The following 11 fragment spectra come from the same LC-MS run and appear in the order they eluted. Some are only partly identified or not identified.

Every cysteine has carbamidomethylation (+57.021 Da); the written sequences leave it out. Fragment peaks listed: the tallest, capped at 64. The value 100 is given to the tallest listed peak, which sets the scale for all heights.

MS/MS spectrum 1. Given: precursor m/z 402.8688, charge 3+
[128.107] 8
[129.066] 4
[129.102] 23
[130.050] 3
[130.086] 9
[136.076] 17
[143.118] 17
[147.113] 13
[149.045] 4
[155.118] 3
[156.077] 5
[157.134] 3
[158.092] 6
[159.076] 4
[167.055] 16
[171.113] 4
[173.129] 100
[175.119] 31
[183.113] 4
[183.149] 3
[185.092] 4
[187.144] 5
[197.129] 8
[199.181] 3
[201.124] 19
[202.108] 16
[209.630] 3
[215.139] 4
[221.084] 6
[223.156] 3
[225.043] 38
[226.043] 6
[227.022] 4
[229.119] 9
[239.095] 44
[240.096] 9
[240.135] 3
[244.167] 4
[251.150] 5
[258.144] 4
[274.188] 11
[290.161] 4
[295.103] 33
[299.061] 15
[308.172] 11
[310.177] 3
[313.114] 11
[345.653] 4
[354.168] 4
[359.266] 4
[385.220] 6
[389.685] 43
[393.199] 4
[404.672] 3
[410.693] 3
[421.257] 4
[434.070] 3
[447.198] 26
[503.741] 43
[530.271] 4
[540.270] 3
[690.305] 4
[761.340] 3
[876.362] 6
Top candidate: SLLDACESRR, 99%
PTMs: only the fixed ones | Intensity explained: 41% | Cleavages seen: 6 of 9
Peak labels: 175.119 -> y1 | 209.630 -> y3++ | 354.168 -> y5++ | 389.685 -> y6++ | 447.198 -> y7++ | 503.741 -> y8++ | 201.124 -> b2 | 158.092 -> y1-NH3 | 530.271 -> y4-NH3 | 690.305 -> y5-NH3 | 345.653 -> y5-NH3++ | 761.340 -> y6-NH3 | 183.113 -> b2-H2O | 173.129 -> a2 | 229.119 -> internal LD

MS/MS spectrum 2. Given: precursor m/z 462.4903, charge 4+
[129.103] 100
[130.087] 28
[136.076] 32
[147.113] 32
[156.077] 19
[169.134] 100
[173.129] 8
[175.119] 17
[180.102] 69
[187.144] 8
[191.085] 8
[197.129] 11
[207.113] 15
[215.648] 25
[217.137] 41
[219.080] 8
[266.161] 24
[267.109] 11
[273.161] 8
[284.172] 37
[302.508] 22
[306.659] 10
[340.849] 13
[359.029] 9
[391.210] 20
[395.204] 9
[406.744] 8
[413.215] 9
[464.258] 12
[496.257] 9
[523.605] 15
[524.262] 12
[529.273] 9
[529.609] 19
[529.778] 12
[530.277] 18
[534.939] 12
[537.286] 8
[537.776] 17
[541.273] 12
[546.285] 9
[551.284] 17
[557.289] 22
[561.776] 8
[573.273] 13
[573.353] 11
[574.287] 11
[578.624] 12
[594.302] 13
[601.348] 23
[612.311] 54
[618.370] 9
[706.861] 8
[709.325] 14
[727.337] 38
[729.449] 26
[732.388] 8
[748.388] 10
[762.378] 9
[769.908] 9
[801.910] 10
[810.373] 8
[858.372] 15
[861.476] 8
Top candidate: LM[Oxidation]SFRPIKMDAQEHK, 60%; alternatively LMSFRPIKM[Oxidation]DAQEHK, 35%
Peak labels for the first candidate: 147.113 -> y1 | 284.172 -> y2 | 413.215 -> y3 | 207.113 -> y3++ | 541.273 -> y4 | 612.311 -> y5 | 306.659 -> y5++ | 727.337 -> y6 | 858.372 -> y7 | 529.609 -> y13+++ | 578.624 -> y14+++ | 748.388 -> b6 | 129.103 -> y1-H2O | 130.087 -> y1-NH3 | 266.161 -> y2-H2O | 395.204 -> y3-H2O | 594.302 -> y5-H2O | 709.325 -> y6-H2O | 197.129 -> b2-CH4SO | 391.210 -> internal SFR

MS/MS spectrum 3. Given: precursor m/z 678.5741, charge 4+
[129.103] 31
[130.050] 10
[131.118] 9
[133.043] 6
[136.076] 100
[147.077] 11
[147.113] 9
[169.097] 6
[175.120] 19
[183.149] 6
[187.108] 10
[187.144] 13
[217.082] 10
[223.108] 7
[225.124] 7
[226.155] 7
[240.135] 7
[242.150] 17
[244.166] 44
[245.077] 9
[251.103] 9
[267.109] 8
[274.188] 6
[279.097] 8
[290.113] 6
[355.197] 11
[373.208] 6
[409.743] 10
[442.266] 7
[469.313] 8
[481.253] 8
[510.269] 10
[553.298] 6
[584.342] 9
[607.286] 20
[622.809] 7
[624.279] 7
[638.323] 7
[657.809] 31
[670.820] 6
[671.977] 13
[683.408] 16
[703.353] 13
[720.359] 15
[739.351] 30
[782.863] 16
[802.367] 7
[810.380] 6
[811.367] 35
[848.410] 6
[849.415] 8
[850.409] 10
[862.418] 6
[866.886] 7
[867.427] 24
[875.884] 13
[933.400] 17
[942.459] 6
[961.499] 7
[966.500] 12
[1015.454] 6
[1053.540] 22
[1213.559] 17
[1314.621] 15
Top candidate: IQKVDVYDEGSYTCSVQTQHEPK, 99%
PTMs: only the fixed ones | Intensity explained: 73% | Cleavages seen: 18 of 22
Peak labels: 147.113 -> y1 | 244.166 -> y2 | 373.208 -> y3 | 187.108 -> y3++ | 510.269 -> y4 | 638.323 -> y5 | 867.427 -> y7 | 966.500 -> y8 | 1053.540 -> y9 | 1213.559 -> y10 | 607.286 -> y10++ | 1314.621 -> y11 | 657.809 -> y11++ | 782.863 -> y13++ | 811.367 -> y14++ | 875.884 -> y15++ | 933.400 -> y16++ | 242.150 -> b2 | 469.313 -> b4 | 584.342 -> b5 | 683.408 -> b6 | 961.499 -> b8 | 481.253 -> b8++ | 129.103 -> y1-H2O | 355.197 -> y3-H2O | 849.415 -> y7-H2O | 850.409 -> y7-NH3 | 802.367 -> y14-H2O++ | 866.886 -> y15-H2O++ | 225.124 -> b2-NH3 | 226.155 -> b4-H2O++ | 217.082 -> internal DE-CO | 223.108 -> internal SY-CO | 245.077 -> internal DE | 251.103 -> internal SY | 267.109 -> internal HE | 279.097 -> internal YD | 442.266 -> internal KVDV | 133.043 -> imm C(cam) | 136.076 -> imm Y

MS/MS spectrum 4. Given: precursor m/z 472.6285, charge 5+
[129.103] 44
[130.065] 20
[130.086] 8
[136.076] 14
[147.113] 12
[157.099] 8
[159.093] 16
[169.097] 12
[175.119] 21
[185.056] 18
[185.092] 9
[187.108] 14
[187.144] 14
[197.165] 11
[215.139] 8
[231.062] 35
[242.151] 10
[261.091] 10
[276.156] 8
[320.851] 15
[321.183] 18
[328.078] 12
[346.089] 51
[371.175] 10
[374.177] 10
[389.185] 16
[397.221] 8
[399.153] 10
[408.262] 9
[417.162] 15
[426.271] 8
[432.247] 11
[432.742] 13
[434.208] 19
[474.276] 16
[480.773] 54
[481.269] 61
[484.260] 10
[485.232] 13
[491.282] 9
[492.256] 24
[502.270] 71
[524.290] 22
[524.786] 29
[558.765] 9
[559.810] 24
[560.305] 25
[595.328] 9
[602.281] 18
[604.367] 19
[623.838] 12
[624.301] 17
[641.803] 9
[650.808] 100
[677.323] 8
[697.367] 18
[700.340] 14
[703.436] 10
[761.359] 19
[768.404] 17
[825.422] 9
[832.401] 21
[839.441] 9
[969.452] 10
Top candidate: KMEIIDDDVPSFHAHGYQEK, 99%
PTMs: none | Intensity explained: 43% | Cleavages seen: 12 of 19
Peak labels: 147.113 -> y1 | 276.156 -> y2 | 624.301 -> y5 | 761.359 -> y6 | 832.401 -> y7 | 969.452 -> y8 | 485.232 -> y8++ | 558.765 -> y9++ | 602.281 -> y10++ | 650.808 -> y11++ | 434.208 -> y11+++ | 700.340 -> y12++ | 389.185 -> b3 | 502.270 -> b4 | 129.103 -> y1-H2O | 130.086 -> y1-NH3 | 641.803 -> y11-H2O++ | 371.175 -> b3-H2O | 484.260 -> b4-H2O | 474.276 -> a4 | 346.089 -> internal DDD | 374.177 -> internal MEI | 136.076 -> imm Y

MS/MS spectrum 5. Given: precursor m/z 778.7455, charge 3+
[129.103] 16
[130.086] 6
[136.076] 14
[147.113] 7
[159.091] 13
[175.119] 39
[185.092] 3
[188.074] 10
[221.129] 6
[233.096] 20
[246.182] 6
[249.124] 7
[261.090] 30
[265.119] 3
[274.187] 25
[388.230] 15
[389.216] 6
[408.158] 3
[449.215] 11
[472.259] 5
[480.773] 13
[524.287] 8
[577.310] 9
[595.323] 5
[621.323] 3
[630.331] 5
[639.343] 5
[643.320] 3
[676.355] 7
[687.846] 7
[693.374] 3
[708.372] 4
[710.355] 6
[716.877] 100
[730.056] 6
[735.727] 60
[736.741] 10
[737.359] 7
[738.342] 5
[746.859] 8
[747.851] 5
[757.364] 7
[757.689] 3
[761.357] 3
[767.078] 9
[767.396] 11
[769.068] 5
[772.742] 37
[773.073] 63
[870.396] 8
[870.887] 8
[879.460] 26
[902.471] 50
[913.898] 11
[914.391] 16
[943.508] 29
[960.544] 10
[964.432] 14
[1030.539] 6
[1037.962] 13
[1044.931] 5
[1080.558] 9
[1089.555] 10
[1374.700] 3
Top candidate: EYRKPIDWGAASPAVQSFRR, 90%
PTMs: none | Intensity explained: 61% | Cleavages seen: 9 of 19
Peak labels: 175.119 -> y1 | 693.374 -> y5 | 960.544 -> y8 | 480.773 -> y8++ | 524.287 -> y9++ | 595.323 -> y11++ | 716.877 -> y13++ | 879.460 -> y16++ | 943.508 -> y17++ | 735.727 -> y19+++ | 449.215 -> b3 | 577.310 -> b4 | 902.471 -> b7 | 1374.700 -> b12 | 687.846 -> b12++ | 1080.558 -> b19++ | 676.355 -> y5-NH3 | 472.259 -> y8-NH3++ | 1030.539 -> y9-NH3 | 708.372 -> y13-NH3++ | 265.119 -> a2 | 772.742 -> precursor-H2O+++ | 773.073 -> precursor-NH3+++ | 185.092 -> internal SP | 136.076 -> imm Y | 159.091 -> imm W

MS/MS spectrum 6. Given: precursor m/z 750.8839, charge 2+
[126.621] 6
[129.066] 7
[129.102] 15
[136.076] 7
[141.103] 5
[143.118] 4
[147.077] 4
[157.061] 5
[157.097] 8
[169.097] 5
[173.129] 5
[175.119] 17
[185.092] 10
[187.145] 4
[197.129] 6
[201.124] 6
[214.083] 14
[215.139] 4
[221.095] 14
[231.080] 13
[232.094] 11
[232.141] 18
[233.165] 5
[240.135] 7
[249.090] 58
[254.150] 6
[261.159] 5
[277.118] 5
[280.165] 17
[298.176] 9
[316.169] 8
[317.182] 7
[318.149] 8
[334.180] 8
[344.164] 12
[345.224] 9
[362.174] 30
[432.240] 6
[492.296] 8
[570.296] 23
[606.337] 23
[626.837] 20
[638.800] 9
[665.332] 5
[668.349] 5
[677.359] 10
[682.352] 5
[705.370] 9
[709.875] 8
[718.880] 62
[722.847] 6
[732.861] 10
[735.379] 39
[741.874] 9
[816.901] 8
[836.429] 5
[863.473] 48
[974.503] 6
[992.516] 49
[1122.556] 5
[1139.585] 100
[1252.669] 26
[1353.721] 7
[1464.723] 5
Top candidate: M[Oxidation]TIFEKENFIGR, 99%
PTMs: oxidation on M1 | Intensity explained: 74% | Cleavages seen: 11 of 11
Peak labels: 175.119 -> y1 | 232.141 -> y2 | 345.224 -> y3 | 492.296 -> y4 | 606.337 -> y5 | 735.379 -> y6 | 863.473 -> y7 | 432.240 -> y7++ | 992.516 -> y8 | 1139.585 -> y9 | 570.296 -> y9++ | 1252.669 -> y10 | 626.837 -> y10++ | 1353.721 -> y11 | 677.359 -> y11++ | 249.090 -> b2 | 362.174 -> b3 | 974.503 -> y8-H2O | 1122.556 -> y9-NH3 | 185.092 -> b2-CH4SO | 231.080 -> b2-H2O | 298.176 -> b3-CH4SO | 344.164 -> b3-H2O | 221.095 -> a2 | 334.180 -> a3 | 718.880 -> precursor-CH4SO++ | 741.874 -> precursor-H2O++ | 187.145 -> internal TI-CO | 197.129 -> internal TI-H2O | 215.139 -> internal TI | 233.165 -> internal IF-CO | 261.159 -> internal IF | 277.118 -> internal FE

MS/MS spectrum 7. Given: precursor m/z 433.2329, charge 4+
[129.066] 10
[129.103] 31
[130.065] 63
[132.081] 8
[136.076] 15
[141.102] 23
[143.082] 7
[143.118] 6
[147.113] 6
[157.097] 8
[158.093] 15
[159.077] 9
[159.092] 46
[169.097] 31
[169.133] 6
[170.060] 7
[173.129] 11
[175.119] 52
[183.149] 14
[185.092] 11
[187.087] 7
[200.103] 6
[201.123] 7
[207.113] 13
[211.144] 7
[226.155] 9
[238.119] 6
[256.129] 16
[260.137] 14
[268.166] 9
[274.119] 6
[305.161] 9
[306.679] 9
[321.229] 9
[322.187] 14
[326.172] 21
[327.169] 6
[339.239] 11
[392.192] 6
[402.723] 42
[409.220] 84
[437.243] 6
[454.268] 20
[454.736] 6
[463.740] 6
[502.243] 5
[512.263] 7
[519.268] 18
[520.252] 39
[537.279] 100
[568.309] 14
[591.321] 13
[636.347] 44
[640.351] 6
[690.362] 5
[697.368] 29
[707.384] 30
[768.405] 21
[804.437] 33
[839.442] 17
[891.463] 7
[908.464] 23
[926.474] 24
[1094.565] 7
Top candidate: KPIDWGAASPAVQSFR, 99%
PTMs: none | Intensity explained: 81% | Cleavages seen: 14 of 15
Peak labels: 175.119 -> y1 | 322.187 -> y2 | 409.220 -> y3 | 537.279 -> y4 | 636.347 -> y5 | 707.384 -> y6 | 804.437 -> y7 | 402.723 -> y7++ | 891.463 -> y8 | 226.155 -> b2 | 339.239 -> b3 | 454.268 -> b4 | 640.351 -> b5 | 697.368 -> b6 | 768.405 -> b7 | 839.442 -> b8 | 926.474 -> b9 | 463.740 -> b9++ | 512.263 -> b10++ | 1094.565 -> b11 | 158.093 -> y1-NH3 | 305.161 -> y2-NH3 | 392.192 -> y3-NH3 | 519.268 -> y4-H2O | 520.252 -> y4-NH3 | 260.137 -> y4-H2O++ | 690.362 -> y6-NH3 | 321.229 -> b3-H2O | 437.243 -> b4-NH3 | 908.464 -> b9-H2O | 454.736 -> b9-H2O++ | 129.066 -> internal GA | 141.102 -> internal PA-CO | 143.082 -> internal AA | 157.097 -> internal SP-CO | 159.077 -> internal AS | 169.097 -> internal PA | 183.149 -> internal PI-CO | 185.092 -> internal SP | 200.103 -> internal GAA | 211.144 -> internal PI | 238.119 -> internal ASP-H2O | 256.129 -> internal ASP | 268.166 -> internal PAV | 326.172 -> internal PID | 327.169 -> internal AASP | 159.092 -> imm W

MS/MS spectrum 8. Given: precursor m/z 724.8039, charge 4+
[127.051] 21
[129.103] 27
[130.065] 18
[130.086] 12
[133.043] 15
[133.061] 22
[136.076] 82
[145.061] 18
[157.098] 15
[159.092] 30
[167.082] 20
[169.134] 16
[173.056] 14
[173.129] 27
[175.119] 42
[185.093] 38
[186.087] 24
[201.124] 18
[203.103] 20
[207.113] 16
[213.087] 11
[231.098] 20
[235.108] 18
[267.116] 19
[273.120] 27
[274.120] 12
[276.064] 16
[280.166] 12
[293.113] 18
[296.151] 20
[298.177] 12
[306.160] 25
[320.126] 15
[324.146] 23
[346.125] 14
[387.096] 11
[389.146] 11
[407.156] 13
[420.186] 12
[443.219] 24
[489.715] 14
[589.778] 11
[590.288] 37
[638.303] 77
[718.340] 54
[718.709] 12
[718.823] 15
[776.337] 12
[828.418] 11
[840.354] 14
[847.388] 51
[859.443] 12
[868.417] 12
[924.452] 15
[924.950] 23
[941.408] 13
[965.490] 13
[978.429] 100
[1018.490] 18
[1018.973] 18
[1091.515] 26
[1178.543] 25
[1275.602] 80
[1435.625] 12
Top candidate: GDFSGQMYETTEDCPSIMEQFHMR, 99%
PTMs: only the fixed ones | Intensity explained: 70% | Cleavages seen: 15 of 23
Peak labels: 175.119 -> y1 | 306.160 -> y2 | 443.219 -> y3 | 590.288 -> y4 | 847.388 -> y6 | 978.429 -> y7 | 489.715 -> y7++ | 1091.515 -> y8 | 1178.543 -> y9 | 589.778 -> y9++ | 1275.602 -> y10 | 638.303 -> y10++ | 1435.625 -> y11 | 840.354 -> y13++ | 941.408 -> y15++ | 173.056 -> b2 | 320.126 -> b3 | 407.156 -> b4 | 389.146 -> b4-H2O | 145.061 -> a2 | 157.098 -> internal PS-CO | 167.082 -> internal PS-H2O | 173.129 -> internal SI-CO | 185.093 -> internal PS | 186.087 -> internal GQ | 201.124 -> internal SI | 203.103 -> internal TT | 207.113 -> internal FS-CO | 213.087 -> internal ET-H2O | 231.098 -> internal ET | 235.108 -> internal FS | 273.120 -> internal SGQ | 276.064 -> internal DC | 280.166 -> internal PSI-H2O | 293.113 -> internal YE | 298.177 -> internal PSI | 346.125 -> internal TED | 420.186 -> internal FSGQ | 133.043 -> imm C(cam) | 136.076 -> imm Y

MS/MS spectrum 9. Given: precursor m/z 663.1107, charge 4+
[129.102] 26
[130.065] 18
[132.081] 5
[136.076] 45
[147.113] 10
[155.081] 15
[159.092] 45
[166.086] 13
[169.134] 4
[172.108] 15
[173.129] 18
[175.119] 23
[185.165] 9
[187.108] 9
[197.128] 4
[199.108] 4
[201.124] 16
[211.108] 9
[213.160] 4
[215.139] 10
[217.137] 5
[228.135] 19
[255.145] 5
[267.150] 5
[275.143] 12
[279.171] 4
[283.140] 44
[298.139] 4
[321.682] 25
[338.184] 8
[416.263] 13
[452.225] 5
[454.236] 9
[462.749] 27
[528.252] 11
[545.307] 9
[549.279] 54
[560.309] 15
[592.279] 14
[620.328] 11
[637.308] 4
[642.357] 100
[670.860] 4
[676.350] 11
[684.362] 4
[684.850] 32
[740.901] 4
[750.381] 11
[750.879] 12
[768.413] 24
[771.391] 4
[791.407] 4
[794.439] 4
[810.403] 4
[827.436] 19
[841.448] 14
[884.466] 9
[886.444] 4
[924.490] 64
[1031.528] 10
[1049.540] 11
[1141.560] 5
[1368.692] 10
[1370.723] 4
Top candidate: VQQELSRPGMLEMLLPGQPEAVAR, 90%
PTMs: none | Intensity explained: 52% | Cleavages seen: 10 of 23
Peak labels: 175.119 -> y1 | 416.263 -> y4 | 545.307 -> y5 | 642.357 -> y6 | 321.682 -> y6++ | 827.436 -> y8 | 924.490 -> y9 | 462.749 -> y9++ | 228.135 -> b2 | 841.448 -> b7 | 620.328 -> b11++ | 1368.692 -> b12 | 684.850 -> b12++ | 810.403 -> y8-NH3 | 454.236 -> y9-NH3++ | 211.108 -> b2-NH3 | 338.184 -> b3-H2O | 155.081 -> internal PG | 173.129 -> internal LS-CO | 201.124 -> internal LS | 283.140 -> internal PGQ | 298.139 -> internal PEA | 528.252 -> internal PGMLE

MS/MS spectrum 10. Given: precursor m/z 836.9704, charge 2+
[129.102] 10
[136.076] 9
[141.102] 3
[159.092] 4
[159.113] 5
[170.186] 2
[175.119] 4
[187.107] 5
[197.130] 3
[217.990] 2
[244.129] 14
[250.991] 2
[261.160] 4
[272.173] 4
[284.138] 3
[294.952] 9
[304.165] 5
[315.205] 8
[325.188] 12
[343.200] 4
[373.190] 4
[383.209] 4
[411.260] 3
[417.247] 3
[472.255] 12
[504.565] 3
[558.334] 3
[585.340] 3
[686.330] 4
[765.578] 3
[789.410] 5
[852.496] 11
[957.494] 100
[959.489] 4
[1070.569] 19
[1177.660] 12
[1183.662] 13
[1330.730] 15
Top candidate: SVGVFLLPAPYWAPR, 99%
PTMs: none | Intensity explained: 76% | Cleavages seen: 10 of 14
Peak labels: 175.119 -> y1 | 272.173 -> y2 | 789.410 -> y6 | 957.494 -> y8 | 1070.569 -> y9 | 1183.662 -> y10 | 187.107 -> b2 | 244.129 -> b3 | 343.200 -> b4 | 1330.730 -> b12 | 325.188 -> b4-H2O | 472.255 -> b5-H2O | 585.340 -> b6-H2O | 159.113 -> a2 | 315.205 -> a4 | 261.160 -> internal FL | 304.165 -> internal GVF | 417.247 -> internal GVFL | 686.330 -> internal PAPYWA | 136.076 -> imm Y | 159.092 -> imm W

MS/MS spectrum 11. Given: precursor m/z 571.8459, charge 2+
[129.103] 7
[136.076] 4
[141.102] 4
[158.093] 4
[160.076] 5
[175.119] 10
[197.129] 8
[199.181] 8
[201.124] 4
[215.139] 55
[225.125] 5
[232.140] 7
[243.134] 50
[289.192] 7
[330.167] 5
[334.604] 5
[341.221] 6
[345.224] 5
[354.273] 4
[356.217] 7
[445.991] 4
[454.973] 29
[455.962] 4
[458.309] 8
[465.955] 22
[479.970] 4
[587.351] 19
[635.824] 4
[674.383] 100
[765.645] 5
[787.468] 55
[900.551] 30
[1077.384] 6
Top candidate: ELLLSELLGR, 99%
PTMs: none | Intensity explained: 73% | Cleavages seen: 8 of 9
Peak labels: 175.119 -> y1 | 232.140 -> y2 | 345.224 -> y3 | 458.309 -> y4 | 587.351 -> y5 | 674.383 -> y6 | 787.468 -> y7 | 900.551 -> y8 | 243.134 -> b2 | 356.217 -> b3 | 158.093 -> y1-NH3 | 225.125 -> b2-H2O | 215.139 -> a2 | 201.124 -> internal LS | 330.167 -> internal LSE

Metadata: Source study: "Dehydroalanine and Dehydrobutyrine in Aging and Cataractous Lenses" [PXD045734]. Species sampled: Homo sapiens. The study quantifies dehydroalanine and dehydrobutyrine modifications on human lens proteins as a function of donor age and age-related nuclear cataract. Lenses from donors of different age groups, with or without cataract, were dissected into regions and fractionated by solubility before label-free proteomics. Conditions of this sample: material: lens fiber cells; extract: urea-insoluble fraction; lens region: cortex. The digestion used trypsin. Fragment spectra were generated by HCD and measured on Q Exactive.